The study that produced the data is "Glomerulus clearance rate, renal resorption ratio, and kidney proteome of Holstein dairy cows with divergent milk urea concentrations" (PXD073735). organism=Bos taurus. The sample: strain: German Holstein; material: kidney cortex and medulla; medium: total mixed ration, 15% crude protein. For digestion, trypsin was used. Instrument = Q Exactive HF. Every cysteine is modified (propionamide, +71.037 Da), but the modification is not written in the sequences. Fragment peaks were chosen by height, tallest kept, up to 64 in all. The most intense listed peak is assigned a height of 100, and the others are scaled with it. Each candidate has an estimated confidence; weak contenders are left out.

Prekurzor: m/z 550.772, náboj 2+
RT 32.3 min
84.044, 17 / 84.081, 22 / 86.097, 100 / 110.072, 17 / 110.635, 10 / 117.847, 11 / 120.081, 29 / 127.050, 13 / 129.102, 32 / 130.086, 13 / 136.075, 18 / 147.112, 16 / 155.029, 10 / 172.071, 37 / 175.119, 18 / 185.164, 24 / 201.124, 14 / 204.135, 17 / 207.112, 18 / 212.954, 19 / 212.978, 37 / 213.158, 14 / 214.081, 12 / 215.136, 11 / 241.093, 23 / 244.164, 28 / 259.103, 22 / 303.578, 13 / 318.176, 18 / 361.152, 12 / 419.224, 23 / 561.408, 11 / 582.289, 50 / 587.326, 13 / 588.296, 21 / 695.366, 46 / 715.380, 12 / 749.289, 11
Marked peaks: 147.112 [y1], 204.135 [y2], 318.176 [y3], 419.224 [y4], 582.289 [y5], 695.366 [y6], 172.071 [b2], 259.103 [b3], 129.102 [y1-18], 130.086 [y1-17], 241.093 [b3-18], 84.081 [immonium K-17], 86.097 [immonium L/I], 120.081 [immonium F], 136.075 [immonium Y]
Possible identities: {"GNSFLYTNGK": "99%"}
Elemental formula: C49H73N13O16
Calculated mass: 1099.5298 Da
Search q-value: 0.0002
Organism: Bos taurus
Order not fixed by the main ion series: G1-N2